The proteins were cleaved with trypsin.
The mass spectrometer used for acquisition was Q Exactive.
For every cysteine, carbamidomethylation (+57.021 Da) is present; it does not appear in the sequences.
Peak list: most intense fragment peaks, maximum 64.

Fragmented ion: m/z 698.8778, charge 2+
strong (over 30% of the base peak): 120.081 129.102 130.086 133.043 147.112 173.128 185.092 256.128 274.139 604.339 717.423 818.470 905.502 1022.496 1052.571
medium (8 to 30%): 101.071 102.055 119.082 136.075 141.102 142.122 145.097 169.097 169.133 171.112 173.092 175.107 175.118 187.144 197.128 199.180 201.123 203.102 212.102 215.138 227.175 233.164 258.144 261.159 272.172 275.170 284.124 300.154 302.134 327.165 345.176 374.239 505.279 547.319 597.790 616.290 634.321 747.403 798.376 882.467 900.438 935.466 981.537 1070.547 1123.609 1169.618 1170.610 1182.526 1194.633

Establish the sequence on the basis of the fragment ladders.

The precursor ion (m/z 698.8778, charge 2+) has a neutral mass of 1395.741 Da.

y fragments, read from the C-terminus, starting with one water and one proton (19.018):
y1 175.118: +156.100 = R
y ion 547.319: +372.201 = a gap (residues unknown)
y ion 604.339: +57.020 = G
y ion 717.423: +113.084 = L/I
y ion 818.470: +101.047 = T
y ion 905.502: +87.032 = S
y ion 1052.571: +147.069 = F
y ion 1123.609: +71.038 = A
y ion 1194.633: +71.024 = A
The gap from the last y ion to the whole peptide (MH+) is 202.12, which corresponds to possibly T + T

Stepping through the b ions from the N-terminus, beginning from a proton (1.007):
b2 203.102: +202.095 = a gap consistent with A + M, or T + T
b3 274.139: +71.037 = A
b4 345.176: +71.037 = A

These steps get as far as <gap 202.095>AAFSTLG<gap 372.201>R, leaving the gaps open. L is written for L/I.

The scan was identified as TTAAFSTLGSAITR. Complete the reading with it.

TT accounts for the 202.095 gap (calc. 202.095).
SAIT accounts for the 372.201 gap (calc. 372.201).
Peptide mass: 1395.736 Da (calculated).

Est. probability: 99%
Assigned peaks: 120.081 = immonium F, 145.097 = TA-28 internal, 171.112 = LG internal, 173.092 = TA internal, 175.107 = a2, 175.118 = y1, 185.092 = b2-18, 187.144 = TL-28 internal, 197.128 = TL-18 internal, 203.102 = b2, 215.138 = TL internal, 256.128 = b3-18, 258.144 = LGS internal, 274.139 = b3, 327.165 = b4-18, 345.176 = b4, 547.319 = y5, 604.339 = y6, 717.423 = y7, 818.470 = y8, 905.502 = y9, 1052.571 = y10, 1123.609 = y11, 1194.633 = y12